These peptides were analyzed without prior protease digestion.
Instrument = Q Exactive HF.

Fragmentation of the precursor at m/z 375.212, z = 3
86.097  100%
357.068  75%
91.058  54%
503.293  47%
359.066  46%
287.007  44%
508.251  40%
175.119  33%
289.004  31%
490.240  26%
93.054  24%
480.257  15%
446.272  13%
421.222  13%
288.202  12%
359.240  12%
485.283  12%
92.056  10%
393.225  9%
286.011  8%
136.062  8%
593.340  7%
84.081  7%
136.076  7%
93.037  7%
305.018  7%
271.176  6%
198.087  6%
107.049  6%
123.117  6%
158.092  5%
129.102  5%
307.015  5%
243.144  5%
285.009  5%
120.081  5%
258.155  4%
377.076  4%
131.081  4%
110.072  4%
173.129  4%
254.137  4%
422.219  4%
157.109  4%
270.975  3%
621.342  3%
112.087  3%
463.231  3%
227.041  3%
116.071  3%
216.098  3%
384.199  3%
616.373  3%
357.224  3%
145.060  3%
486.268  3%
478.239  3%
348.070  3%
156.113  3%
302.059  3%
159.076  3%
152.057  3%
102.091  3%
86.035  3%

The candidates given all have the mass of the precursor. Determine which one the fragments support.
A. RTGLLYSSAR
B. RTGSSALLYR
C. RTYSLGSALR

C
Matched b and y ions per candidate: 4 for A, 3 for B and 10 for C.

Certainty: 0.99
Ion assignments: immonium L/I at 86.10 | immonium R-NH3 at 112.09 | int SA-CO at 131.08 | immonium Y at 136.08 | int GS at 145.06 | y1-H2O+ at 157.11 | y1-NH3+ at 158.09 | int SA at 159.08 | y1+ at 175.12 | int GSA-H2O at 198.09 | int GSA at 216.10 | y5-H2O++ at 243.14 | b2+ at 258.16 | y2-NH3+ at 271.18 | y2+ at 288.20 | y3+ at 359.24 | a3+ at 393.23 | b3+ at 421.22 | y4+ at 446.27 | a4+ at 480.26 | y5-H2O+ at 485.28 | y5-NH3+ at 486.27 | b4-H2O+ at 490.24 | y5+ at 503.29 | b4+ at 508.25 | a5+ at 593.34 | y6+ at 616.37 | b5+ at 621.34